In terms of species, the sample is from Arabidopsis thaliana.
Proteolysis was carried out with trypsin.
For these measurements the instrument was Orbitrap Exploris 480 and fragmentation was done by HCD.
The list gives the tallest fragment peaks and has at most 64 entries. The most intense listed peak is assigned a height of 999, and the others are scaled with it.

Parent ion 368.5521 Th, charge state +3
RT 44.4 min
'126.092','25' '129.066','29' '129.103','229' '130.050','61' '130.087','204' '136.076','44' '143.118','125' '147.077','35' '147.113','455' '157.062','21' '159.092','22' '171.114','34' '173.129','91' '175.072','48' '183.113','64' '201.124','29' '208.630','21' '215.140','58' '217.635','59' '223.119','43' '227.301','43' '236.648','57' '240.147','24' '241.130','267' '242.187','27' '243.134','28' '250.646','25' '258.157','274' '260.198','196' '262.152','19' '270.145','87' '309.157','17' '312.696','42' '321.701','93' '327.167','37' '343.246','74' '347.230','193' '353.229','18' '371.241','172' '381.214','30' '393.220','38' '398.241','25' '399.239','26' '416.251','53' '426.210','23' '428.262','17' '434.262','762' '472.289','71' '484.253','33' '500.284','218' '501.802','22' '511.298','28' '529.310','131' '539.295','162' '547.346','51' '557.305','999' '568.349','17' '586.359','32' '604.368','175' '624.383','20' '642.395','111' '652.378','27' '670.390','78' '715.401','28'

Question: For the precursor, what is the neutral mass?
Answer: 1102.634 Da, from (m/z − 1.00728) × 3.

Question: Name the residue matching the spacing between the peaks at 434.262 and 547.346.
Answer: The distance between the peaks is 113.084, which fits the residue mass of leucine or isoleucine (L/I), 113.084.

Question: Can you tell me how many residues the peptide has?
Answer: Residues: 10.

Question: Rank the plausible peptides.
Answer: TRLEGLSSIK
Chance of being right: 99%

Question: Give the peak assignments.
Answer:
y1-H2O 129.103
y1-NH3 130.087
internal-GL-CO 143.118
internal-SS-CO 147.077
y1 147.113
internal-SS-H2O 157.062
internal-GL 171.114
internal-LS-CO 173.129
internal-SS 175.072
internal-LS-H2O 183.113
internal-LS 201.124
y4-H2O++ 208.630
internal-LE-CO 215.140
y4++ 217.635
b2-H2O 240.147
b2-NH3 241.130
y2-H2O 242.187
internal-LE 243.134
b4++ 250.646
b2 258.157
y2 260.198
a3 343.246
y3 347.230
b3-H2O 353.229
b3 371.241
internal-RLE 399.239
y4-H2O 416.251
y4 434.262
a4 472.289
b4 500.284
y9++ 501.802
a5 529.310
b5-H2O 539.295
y5 547.346
b5 557.305
y6-H2O 586.359
y6 604.368
a6 642.395
b6-H2O 652.378
b6 670.390
y7-H2O 715.401

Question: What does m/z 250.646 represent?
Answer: The peak at m/z 250.646 is the ion b4++, which here means the first 4 residues (TRLE), charge 2+.

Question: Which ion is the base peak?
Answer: What appears at m/z 557.305 is b5, namely the first 5 residues (TRLEG), charge 1+.

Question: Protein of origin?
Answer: CBL-interacting serine/threonine-protein kinase 24 (CIPK24, Q9LDI3), residues 372 to 381 (not unique: other genes encoding it, 2).

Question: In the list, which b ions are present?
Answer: b2, b3, b4, b5 and b6.